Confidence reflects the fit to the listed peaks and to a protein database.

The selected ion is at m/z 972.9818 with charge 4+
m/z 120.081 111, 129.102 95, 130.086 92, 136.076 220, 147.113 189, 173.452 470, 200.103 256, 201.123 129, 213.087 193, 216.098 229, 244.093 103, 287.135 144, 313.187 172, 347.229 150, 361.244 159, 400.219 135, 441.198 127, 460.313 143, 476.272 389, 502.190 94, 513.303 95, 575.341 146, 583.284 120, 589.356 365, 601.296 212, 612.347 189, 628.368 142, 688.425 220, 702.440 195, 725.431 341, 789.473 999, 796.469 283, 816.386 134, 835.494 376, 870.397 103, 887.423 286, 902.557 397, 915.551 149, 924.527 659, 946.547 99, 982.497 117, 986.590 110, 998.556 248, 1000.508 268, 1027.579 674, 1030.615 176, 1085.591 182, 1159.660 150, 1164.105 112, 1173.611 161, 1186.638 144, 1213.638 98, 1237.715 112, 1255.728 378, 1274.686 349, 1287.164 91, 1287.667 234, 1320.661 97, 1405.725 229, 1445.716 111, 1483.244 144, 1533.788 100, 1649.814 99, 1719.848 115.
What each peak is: 789.473 = y7+; 902.557 = y8+; 476.272 = y4+; 589.356 = y5+; 1274.686 = y11+; 887.423 = b9+; 1000.508 = b10+; 200.103 = int QA; 1405.725 = y12+; 216.098 = b2+; 601.296 = b6+; 702.440 = y6+; 147.113 = y1+; 1030.615 = y9+; 313.187 = int QAI; 361.244 = y3+; 1159.660 = y10+; 287.135 = b3+; 400.219 = int LSQA; 816.386 = b8+; 201.123 = int SL; 583.284 = b6-H2O+; 982.497 = b10-H2O+; 1719.848 = y16+; 244.093 = int ADG; 870.397 = b9-NH3+; 1533.788 = y14+; 129.102 = y1-H2O+; 130.086 = y1-NH3+
Rank 1: SQANSLSQAISNANDGVSIAQIADGAMDEQISILDTIK (prob. 99%)
Molecular formula: C161H270N46O63S
Theoretical neutral mass: 3887.9059 Da
Bond coverage: 19 of 37
Protein match: Flagellin (SMUL_3194, A0AA86AP01)
Position in protein: 56-93
Order taken from the database: S1-Q2, N4-L6, S7-Q8, S11-I22, A23-D24, G25-A26, T36-I37
Likely also present: RVNELLAQPDIDGVVITHGTDTVEETSYFLDLTVK/4 at m/z 972.75, with 347.229 = y3+; 460.313 = y4+; 575.341 = y5+; 612.347 = b5+; 688.425 = y6+; 725.431 = b6+; 796.469 = b7+; 835.494 = y7+; 924.527 = b8+; 998.556 = y8+; 1085.591 = y9+; 1186.638 = y10+

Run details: Species listed for the study: Sulfurospirillum multivorans and Sulfurospirillum cavolei NBRC 109482. The sample: material: cells; extract: crude extract, short SDS gel cleanup. Protein cleavage by trypsin. Instrument used: Orbitrap Fusion. Fragmentation used: HCD.